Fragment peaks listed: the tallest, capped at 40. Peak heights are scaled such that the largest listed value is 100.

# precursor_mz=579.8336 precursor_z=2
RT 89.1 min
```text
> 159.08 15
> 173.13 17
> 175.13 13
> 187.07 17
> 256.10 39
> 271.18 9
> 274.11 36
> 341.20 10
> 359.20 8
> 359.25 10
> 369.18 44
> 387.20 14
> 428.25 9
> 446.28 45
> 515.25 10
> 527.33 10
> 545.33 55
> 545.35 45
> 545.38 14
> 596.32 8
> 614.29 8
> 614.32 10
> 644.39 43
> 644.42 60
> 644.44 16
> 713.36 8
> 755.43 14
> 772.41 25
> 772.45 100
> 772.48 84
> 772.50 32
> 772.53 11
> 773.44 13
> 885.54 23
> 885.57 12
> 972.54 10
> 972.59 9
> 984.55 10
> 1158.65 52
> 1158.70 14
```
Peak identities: 387.20 [y3], 515.25 [y4], 614.32 [y5], 545.35 [b4], 644.42 [b5], 772.48 [b6], 984.55 [b8], 369.18 [y3-H2O], 596.32 [y5-H2O]
Peptide candidates:
  FLKRVQDPR, 0.75
  FLKRVQPDR, 0.15
These differ by one swap of neighbours.
Observed mass: 1157.653 Da

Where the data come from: The biological material was derived from Mus musculus. The protein sample was treated with trypsin for digestion. What were the spectra measured on? TripleTOF 5600.